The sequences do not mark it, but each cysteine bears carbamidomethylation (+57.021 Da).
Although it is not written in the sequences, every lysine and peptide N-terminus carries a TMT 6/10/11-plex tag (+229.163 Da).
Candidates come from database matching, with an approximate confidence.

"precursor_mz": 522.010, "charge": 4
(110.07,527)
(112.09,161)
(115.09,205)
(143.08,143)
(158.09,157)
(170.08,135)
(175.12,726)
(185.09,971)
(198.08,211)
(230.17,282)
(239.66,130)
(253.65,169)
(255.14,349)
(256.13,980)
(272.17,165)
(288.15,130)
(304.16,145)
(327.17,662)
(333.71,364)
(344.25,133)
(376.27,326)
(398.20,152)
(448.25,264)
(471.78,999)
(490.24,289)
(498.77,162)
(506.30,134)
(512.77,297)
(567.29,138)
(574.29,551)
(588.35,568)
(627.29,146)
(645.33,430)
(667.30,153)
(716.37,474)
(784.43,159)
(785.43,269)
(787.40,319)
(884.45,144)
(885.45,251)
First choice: RHATAEEVEEEERDR (90%)
PTMs: only the fixed ones
Share of listed intensity explained: 22%
Backbone bonds with an ion: 4 of 14
Identified fragments: 110.07 -> H immonium | 112.09 -> R-NH3 immonium | 158.09 -> y(1)-NH3 | 175.12 -> y(1) | 230.17 -> intact tag | 253.65 -> b(2)-NH3(2+) | 288.15 -> y(4)(2+) | 448.25 -> b(6)(2+) | 506.30 -> b(2)-NH3 | 512.77 -> b(7)(2+)

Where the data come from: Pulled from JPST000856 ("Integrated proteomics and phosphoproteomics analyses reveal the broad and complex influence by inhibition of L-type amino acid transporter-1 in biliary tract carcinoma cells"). organism=Homo sapiens. Sample conditions: strain: KKU-213; material: biliary tract cancer cells; extract: whole proteome. Enzyme used for proteolysis: trypsin. Note that the instrument was Q Exactive.